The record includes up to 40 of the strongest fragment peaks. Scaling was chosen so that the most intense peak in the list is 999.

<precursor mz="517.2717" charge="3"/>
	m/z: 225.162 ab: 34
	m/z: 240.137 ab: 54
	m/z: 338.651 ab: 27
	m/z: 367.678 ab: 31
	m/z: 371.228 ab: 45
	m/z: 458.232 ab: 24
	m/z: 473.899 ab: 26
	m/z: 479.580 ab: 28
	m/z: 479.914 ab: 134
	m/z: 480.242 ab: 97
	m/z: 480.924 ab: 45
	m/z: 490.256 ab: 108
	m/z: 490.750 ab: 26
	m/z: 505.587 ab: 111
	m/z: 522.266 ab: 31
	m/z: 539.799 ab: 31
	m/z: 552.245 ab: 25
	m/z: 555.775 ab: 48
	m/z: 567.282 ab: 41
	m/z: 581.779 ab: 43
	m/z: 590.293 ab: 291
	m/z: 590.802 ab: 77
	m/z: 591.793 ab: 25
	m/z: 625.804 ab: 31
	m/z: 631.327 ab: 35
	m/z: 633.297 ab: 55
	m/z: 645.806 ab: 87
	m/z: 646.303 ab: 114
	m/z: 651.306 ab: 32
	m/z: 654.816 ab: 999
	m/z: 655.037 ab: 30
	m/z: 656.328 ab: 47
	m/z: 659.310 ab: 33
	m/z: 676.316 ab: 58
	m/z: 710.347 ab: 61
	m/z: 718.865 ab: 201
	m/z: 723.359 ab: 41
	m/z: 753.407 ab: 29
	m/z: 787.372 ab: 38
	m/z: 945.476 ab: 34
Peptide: LKEAETRAEFAER [99%]
Calculated monoisotopic mass: 1548.7896 Da
Share of listed intensity explained: 64%
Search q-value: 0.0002
Fragment annotation:
m/z 225.16: b2-NH3
m/z 371.23: b3
m/z 479.58: y12^3+
m/z 490.26: y8^2+
m/z 522.27: y4
m/z 581.78: y10-NH3^2+
m/z 590.29: y10^2+
m/z 633.30: y5-H2O
m/z 645.81: y11-H2O^2+
m/z 646.30: y11-NH3^2+
m/z 651.31: y5
m/z 654.82: y11^2+
m/z 710.35: y12-NH3^2+
m/z 718.87: y12^2+

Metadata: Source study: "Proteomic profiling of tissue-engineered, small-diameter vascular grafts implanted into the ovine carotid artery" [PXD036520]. Sample organism: Ovis aries. Proteomic profiling of biodegradable small-diameter tissue-engineered vascular grafts explanted from the sheep carotid artery after long-term implantation, to find molecular signatures of graft remodelling or failure. Grafts are compared with intact contralateral carotid arteries from the same animals. Proteins were digested with trypsin. Source instrument: timsTOF Pro.